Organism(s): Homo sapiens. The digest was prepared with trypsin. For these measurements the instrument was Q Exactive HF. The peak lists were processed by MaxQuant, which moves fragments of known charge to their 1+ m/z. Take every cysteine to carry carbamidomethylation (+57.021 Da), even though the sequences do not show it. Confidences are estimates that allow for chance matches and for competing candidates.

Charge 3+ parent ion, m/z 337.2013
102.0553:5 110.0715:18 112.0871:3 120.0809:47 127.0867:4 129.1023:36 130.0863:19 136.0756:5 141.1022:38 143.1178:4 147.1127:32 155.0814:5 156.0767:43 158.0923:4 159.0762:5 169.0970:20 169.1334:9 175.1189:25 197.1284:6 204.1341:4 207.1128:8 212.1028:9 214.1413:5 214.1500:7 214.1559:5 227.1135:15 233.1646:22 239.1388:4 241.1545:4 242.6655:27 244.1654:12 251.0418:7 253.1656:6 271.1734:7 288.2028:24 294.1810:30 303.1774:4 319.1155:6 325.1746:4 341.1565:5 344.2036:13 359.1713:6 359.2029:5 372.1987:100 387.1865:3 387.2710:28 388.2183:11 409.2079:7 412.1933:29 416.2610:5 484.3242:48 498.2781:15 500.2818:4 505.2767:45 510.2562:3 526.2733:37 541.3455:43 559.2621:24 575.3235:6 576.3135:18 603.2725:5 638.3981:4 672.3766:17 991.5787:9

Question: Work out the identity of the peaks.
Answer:
  112.0871 imm R-NH3
  158.0923 b3++
  175.1189 y1
  212.1028 int(GPG)
  242.6655 y4++
  271.1734 y5++
  288.2028 y2
  344.2036 a4
  372.1987 b4
  387.2710 y3
  484.3242 y4
  498.2781 a6
  526.2733 b6
  541.3455 y5
  638.3981 y6

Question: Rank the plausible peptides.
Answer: RASGPGPVIR 0.99

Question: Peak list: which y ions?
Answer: y1, y2, y3, y4, y5 and y6.

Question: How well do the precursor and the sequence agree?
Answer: Theoretical m/z 337.2016; mass error -0.8 ppm.